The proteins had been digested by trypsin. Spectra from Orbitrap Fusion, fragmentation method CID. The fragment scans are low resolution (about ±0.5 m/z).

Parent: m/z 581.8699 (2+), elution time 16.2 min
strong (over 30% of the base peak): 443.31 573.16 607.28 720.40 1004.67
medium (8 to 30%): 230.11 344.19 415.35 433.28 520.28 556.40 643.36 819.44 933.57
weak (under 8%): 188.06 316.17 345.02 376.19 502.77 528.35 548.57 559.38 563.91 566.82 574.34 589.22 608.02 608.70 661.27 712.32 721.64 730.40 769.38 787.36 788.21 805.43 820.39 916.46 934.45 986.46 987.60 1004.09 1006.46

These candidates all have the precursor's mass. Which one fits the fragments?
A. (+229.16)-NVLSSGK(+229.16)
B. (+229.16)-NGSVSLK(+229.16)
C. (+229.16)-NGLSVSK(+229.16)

The answer is (+229.16)-NVLSSGK(+229.16), option A.

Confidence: 99%
Matched peaks:
  316.17 a1
  344.19 b1
  376.19 y1
  415.35 a2 or y2-H2O
  433.28 y2
  443.31 b2
  520.28 y3
  528.35 a3
  556.40 b3
  573.16 prec-H2O++
  607.28 y4
  643.36 b4
  712.32 b5-H2O
  720.40 y5
  730.40 b5
  769.38 b6-H2O
  787.36 b6
  788.21 b6 13C
  819.44 y6
  820.39 y6 13C